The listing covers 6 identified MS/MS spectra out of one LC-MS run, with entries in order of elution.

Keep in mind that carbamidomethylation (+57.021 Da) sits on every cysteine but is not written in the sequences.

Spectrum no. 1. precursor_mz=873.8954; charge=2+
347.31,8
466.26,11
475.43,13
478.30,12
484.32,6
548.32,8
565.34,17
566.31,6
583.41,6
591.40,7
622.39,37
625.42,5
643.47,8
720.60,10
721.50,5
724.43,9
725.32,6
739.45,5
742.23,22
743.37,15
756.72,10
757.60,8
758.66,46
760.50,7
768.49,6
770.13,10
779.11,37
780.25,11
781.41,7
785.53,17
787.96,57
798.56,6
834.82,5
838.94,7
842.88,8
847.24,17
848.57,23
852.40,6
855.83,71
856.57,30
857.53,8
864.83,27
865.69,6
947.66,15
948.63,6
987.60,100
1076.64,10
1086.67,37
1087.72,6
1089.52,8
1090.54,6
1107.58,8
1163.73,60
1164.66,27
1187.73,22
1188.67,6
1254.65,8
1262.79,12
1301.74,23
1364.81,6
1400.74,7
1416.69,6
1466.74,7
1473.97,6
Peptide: ATTGDNTVDSYFQTAR
ID confidence: probable, 90%
Modified residues: none
Precursor error: -5.4 ppm
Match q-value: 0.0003
Protein's organism: Bacillus subtilis
Neutral mass: 1745.776 Da
Residues the ladder does not order: A1-T2, T3-G4, D9-S10, T14-R16
What each peak is: y_3 (347.31) | y_4 (475.43) | y_5 (622.39) | b_7-H2O (643.47) | b_8 (760.50) | y_6-NH3 (768.49) | y_14-H2O²⁺ (779.11) | y_6 (785.53) | y_14²⁺ (787.96) | precursor-H2O²⁺ (864.83) | y_8 (987.60) | y_9 (1086.67) | y_9 13C (1087.72) | b_11-H2O (1107.58) | y_10 (1187.73) | y_10 13C (1188.67) | b_12-H2O (1254.65) | y_11 (1301.74) | b_13 (1400.74) | y_12 (1416.69)

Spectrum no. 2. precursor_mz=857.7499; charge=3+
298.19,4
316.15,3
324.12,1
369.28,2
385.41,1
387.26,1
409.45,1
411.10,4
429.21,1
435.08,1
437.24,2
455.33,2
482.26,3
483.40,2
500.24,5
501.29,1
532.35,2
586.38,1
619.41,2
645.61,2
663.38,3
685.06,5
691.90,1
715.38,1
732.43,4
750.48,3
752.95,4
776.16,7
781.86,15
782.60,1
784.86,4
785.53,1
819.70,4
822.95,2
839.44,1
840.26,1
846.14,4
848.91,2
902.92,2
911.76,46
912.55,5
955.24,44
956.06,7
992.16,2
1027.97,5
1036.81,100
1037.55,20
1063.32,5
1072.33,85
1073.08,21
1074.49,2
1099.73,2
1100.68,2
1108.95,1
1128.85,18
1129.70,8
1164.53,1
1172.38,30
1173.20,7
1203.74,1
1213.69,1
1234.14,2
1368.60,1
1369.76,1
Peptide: DLSLAYSPGVAEPCKDIHEDINK
ID confidence: secure, 99%
Modified residues: only the fixed ones
Precursor error: -1.7 ppm
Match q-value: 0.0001
Protein's organism: Bacillus subtilis
Neutral mass: 2570.228 Da
Residues the ladder does not order: D1-L2, P8-V10, A11-E12, P13-K23
What each peak is: b_3-H2O (298.19) | b_3 (316.15) | b_4-H2O (411.10) | b_5-H2O (482.26) | b_5-H2O 13C (483.40) | b_5 (500.24) | b_5 13C (501.29) | b_6 (663.38) | y_11²⁺ (685.06) | b_7-H2O (732.43) | b_7 (750.48) | y_20³⁺ (752.95) | y_21³⁺ (781.86) | y_13²⁺ (784.86) | y_16²⁺ (911.76) | y_17²⁺ (955.24) | y_18²⁺ (1036.81) | y_19²⁺ (1072.33) | y_20²⁺ (1128.85) | y_21²⁺ (1172.38)

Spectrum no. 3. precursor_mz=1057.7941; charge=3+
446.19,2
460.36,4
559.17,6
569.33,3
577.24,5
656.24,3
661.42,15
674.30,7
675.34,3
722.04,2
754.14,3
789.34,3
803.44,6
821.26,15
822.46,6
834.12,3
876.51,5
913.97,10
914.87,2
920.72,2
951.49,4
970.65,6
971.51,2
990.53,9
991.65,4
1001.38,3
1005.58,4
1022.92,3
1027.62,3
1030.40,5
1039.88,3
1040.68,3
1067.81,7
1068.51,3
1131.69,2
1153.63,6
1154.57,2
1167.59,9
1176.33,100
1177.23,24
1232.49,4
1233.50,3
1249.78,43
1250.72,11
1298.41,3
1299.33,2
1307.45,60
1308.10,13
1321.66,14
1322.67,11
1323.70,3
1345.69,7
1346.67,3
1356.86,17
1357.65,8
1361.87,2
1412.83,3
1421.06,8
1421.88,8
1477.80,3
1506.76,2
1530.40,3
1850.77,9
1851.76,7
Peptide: LGCEVDFPEGQICCGQPAYNSGYVHDAK
ID confidence: secure, 99%
Modified residues: only the fixed ones
Precursor error: +2.3 ppm
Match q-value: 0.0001
Protein's organism: Bacillus subtilis
Neutral mass: 3170.360 Da
Residues the ladder does not order: L1-E4, P8-Q11, G15-Q16, P17-A18, G22-Y23, V24-K28
What each peak is: b_4 (460.36) | b_5 (559.17) | y_5 (569.33) | b_6-H2O (656.24) | y_12²⁺ (661.42) | b_6 (674.30) | b_6 13C (675.34) | y_7 (789.34) | b_7-H2O (803.44) | b_7 (821.26) | b_7 13C (822.46) | y_8 (876.51) | y_16²⁺ (913.97) | y_17²⁺ (970.65) | y_9 (990.53) | y_9 13C (991.65) | y_10 (1153.63) | y_10 13C (1154.57) | y_21²⁺ (1176.33) | b_11 (1232.49) | b_11 13C (1233.50) | y_22²⁺ (1249.78) | y_23²⁺ (1307.45) | y_12 (1321.66) | y_12 13C (1322.67) | b_12 (1345.69) | b_12 13C (1346.67) | y_24²⁺ (1356.86) | y_14 (1506.76) | b_16 (1850.77) | b_16 13C (1851.76)

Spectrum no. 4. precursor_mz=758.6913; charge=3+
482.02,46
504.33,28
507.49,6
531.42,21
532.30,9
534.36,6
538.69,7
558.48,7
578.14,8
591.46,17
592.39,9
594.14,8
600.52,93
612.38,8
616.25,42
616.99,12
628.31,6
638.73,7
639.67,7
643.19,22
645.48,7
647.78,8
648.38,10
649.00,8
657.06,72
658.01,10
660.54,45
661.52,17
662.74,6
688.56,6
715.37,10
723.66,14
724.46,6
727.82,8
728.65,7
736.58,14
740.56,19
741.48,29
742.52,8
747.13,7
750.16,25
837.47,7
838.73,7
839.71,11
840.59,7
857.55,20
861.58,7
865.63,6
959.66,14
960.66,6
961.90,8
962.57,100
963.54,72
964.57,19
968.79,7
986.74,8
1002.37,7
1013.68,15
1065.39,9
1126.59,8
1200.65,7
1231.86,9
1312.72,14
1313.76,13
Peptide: ICQTSHQSAADLPEVDMLMK
ID confidence: probable, 90%
Modified residues: only the fixed ones
Precursor error: +1.3 ppm
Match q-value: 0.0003
Protein's organism: Bacillus subtilis
Neutral mass: 2273.052 Da
Residues the ladder does not order: I1-A9, A10-D11, V15-K20
What each peak is: y_8²⁺ (482.02) | y_4-H2O (504.33) | b_9²⁺ (507.49) | b_11-H2O²⁺ or y_16³⁺ (591.46) | b_11²⁺ (600.52) | b_12²⁺ (657.06) | y_6 (736.58) | b_7-H2O (837.47) | y_7 (865.63) | y_8 (962.57) | y_8 13C (963.54) | b_9 (1013.68) | b_12 (1312.72) | b_12 13C (1313.76)

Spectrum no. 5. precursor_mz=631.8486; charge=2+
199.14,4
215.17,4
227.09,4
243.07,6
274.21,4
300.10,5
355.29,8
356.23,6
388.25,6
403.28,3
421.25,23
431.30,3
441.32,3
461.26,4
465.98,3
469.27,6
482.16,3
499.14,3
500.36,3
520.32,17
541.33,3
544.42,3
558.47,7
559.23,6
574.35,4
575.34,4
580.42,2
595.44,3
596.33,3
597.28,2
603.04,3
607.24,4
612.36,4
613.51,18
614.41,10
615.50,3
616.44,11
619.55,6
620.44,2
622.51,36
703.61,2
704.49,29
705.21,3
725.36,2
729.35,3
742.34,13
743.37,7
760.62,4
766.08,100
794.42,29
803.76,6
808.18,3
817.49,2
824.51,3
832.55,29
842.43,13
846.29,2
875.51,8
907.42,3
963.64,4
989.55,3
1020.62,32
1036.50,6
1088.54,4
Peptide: LEGMQALVFVR
ID confidence: secure, 99%
Modified residues: none
Precursor error: -2.1 ppm
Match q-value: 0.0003
Protein's organism: Bacillus subtilis
Neutral mass: 1261.683 Da
Residues the ladder does not order: A6-L7
What each peak is: a_2 (215.17) | b_2 (243.07) | y_2 (274.21) | b_3 (300.10) | y_3 (421.25) | b_4 (431.30) | y_4 (520.32) | b_5-H2O (541.33) | y_10²⁺ (575.34) | b_6-H2O (612.36) | y_5-NH3 (616.44) | precursor-H2O²⁺ (622.51) | y_6 (704.49) | b_7-H2O (725.36) | b_8-H2O (824.51) | y_7 (832.55) | b_8 (842.43) | y_8 (963.64) | b_9 (989.55) | y_9 (1020.62) | b_10 (1088.54)

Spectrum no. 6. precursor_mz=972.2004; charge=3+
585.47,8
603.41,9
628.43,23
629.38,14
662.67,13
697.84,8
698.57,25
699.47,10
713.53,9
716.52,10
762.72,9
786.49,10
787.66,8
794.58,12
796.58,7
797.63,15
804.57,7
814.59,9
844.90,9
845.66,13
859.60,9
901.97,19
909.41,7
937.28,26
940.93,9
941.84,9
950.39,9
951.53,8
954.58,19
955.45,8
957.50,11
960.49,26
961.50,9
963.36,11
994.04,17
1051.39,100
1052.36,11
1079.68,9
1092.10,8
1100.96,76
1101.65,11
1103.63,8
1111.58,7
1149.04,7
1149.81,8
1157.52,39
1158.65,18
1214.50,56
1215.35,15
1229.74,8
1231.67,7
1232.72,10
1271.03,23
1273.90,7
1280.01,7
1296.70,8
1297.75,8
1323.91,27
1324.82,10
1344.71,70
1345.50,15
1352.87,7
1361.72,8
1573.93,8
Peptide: QVFLNLVNNALTYTPEGGSVAINVKPR
ID confidence: secure, 99%
Modified residues: none
Precursor error: +2.8 ppm
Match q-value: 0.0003
Protein's organism: Bacillus subtilis
Neutral mass: 2913.579 Da
Residues the ladder does not order: Q1-V2, L11-T12, Y13-T14, P15-E16, G17-V20, A21-R27
What each peak is: y_13²⁺ (662.67) | y_15²⁺ (794.58) | y_7 (797.63) | b_7 (814.59) | y_16²⁺ or b_15²⁺ (844.90) | y_17²⁺ (901.97) | b_16²⁺ (909.41) | y_18²⁺ (937.28) | b_18-H2O²⁺ (957.50) | y_19²⁺ (994.04) | y_20²⁺ (1051.39) | y_11-H2O (1079.68) | y_21²⁺ (1100.96) | y_22²⁺ (1157.52) | y_23²⁺ (1214.50) | y_24²⁺ (1271.03) | y_13 (1323.91) | y_13 13C (1324.82) | y_25²⁺ (1344.71) | b_26-H2O²⁺ (1361.72)

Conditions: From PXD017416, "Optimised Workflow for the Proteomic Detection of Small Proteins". Species sampled: Bacillus subtilis subsp. subtilis str. 168. Cells sonicated; optional small-protein enrichment on 8.5 nm pore styrene-divinylbenzene resin; TCEP/iodoacetamide; digestion with trypsin, Lys-C or Arg-C (RapiGest in main experiment); C18 tips; nanoLC C18 20 cm; top20 CID on Orbitrap Elite or top10 HCD on Q Exactive. Experimental condition: strain: 168 trp+; material: cells; extract: trypsin digest; method: LTQ Orbitrap Elite, CID. Proteolytic enzyme: trypsin. Spectra were acquired by CID fragmentation. The fragment scans are low resolution (about ±0.5 m/z).